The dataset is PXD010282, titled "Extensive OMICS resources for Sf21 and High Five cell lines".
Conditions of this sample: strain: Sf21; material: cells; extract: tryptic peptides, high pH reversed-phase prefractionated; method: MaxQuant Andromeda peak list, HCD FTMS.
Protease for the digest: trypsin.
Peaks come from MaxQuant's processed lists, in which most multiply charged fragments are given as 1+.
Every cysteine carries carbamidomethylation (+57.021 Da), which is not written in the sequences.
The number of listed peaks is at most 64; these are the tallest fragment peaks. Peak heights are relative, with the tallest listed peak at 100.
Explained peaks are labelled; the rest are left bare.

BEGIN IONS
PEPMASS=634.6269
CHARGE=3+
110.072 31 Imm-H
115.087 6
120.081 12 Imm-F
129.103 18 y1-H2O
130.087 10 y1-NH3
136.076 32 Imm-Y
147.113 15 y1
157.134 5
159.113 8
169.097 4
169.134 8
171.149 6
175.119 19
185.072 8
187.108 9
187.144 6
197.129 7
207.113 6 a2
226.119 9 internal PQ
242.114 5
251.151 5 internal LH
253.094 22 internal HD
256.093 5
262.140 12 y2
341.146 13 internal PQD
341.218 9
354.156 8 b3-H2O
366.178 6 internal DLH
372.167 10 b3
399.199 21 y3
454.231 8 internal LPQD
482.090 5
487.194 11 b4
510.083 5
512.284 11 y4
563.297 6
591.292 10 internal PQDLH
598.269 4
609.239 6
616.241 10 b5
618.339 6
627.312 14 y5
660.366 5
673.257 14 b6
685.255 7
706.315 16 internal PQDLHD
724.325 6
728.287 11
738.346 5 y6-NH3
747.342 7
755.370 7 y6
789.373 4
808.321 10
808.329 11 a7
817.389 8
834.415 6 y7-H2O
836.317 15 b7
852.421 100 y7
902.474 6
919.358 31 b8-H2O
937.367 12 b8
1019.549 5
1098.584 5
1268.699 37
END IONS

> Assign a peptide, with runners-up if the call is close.
SFHDEGYTLPQDLHDK
Confidence: secure

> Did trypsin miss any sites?
The peptide contains none.

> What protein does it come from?
SFRICE_003125 (SFRICE_003125, A0A2H1WMA6, Spodoptera frugiperda), residues 457 to 472; number of other genes with the same peptide: 1.

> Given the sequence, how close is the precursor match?
The deviation from the calculated m/z of 634.6270 is -0.1 ppm.